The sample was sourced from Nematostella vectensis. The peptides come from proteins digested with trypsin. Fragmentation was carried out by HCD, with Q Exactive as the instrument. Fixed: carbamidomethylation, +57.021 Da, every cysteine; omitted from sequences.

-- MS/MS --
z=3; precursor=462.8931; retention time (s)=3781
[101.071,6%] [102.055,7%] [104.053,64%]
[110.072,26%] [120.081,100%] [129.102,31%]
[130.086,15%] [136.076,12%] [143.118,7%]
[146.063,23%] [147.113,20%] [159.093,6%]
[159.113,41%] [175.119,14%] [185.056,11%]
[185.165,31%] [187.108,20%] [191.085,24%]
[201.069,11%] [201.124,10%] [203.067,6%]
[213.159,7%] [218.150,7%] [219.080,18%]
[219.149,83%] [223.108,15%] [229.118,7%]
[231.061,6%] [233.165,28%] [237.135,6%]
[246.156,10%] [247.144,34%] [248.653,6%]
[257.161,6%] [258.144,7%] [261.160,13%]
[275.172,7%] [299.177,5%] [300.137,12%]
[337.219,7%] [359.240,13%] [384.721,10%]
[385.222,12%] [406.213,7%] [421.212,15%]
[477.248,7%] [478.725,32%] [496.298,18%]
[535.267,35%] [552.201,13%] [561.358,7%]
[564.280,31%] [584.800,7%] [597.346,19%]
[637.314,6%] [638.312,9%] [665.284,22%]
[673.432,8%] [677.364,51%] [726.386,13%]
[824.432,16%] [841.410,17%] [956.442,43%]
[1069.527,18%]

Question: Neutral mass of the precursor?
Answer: Neutral mass = 3 × (m/z − 1.00728) = 1385.657 Da.

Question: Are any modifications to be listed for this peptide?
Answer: No.

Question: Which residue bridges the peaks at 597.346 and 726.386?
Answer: Delta = 129.040; match: glutamate (E) (residue mass 129.043).

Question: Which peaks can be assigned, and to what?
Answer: Imm-E 102.06, Imm-M 104.05, Imm-H 110.07, y1 175.12, a2 191.09, b2-H2O 201.07, b2 219.08, y2 246.16, y4++ 248.65, y5++ 299.18, b3-H2O 300.14, y3 359.24, y7++ 421.21, y8++ 478.73, y4 496.30, y9++ 535.27, y10++ 584.80, y5 597.35, y6 726.39, y7 841.41, y8 956.44, y9 1069.53

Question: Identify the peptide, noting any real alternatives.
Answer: {"MSVIDDETHLAR": 0.99}

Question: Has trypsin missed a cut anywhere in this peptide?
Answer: No missed cleavages.

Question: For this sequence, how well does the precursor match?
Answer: m/z (calc) = 462.8942; error = -2.5 ppm.

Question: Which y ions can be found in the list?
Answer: y1, y2, y3, y4, y5, y6, y7, y8, y9 and y10.

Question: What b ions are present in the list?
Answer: b2.